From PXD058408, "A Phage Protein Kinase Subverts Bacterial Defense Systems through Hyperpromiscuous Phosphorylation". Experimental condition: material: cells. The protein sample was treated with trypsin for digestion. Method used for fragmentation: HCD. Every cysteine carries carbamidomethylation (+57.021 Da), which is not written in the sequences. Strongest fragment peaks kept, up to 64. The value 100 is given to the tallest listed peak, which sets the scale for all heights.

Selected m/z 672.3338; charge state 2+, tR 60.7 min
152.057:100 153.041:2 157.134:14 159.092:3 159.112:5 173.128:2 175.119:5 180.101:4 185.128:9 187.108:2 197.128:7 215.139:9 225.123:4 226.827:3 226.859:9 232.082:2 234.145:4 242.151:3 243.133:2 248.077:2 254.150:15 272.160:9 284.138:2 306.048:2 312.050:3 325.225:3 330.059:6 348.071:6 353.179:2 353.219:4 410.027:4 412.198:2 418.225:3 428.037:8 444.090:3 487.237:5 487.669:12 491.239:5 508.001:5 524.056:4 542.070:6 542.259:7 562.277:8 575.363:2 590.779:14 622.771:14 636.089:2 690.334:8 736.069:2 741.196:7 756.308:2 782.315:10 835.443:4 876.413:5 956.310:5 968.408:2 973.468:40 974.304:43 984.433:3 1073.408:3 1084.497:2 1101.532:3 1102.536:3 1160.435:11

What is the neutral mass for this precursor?
1342.653 Da, calculated as (m/z − 1.00728) × 2.

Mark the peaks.
175.119,y1+ +R
491.239,y4+ +GQM
562.277,y5+ +A
690.334,y6+ +Q
876.413,y7+ +W
973.468,y8+ +P
487.237,y8++
1101.532,y9+ +Q
243.133,b2+ +EI
1084.497,y9-NH3+
225.123,b2-H2O+
353.179,b3-H2O+
215.139,a2+
412.198,int. QPW
159.092,W immonium
1102.536,y9+ iso1

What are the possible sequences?
1) EIQPWQAGQMR, confident, 99%

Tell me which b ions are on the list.
b2.

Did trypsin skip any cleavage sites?
Zero.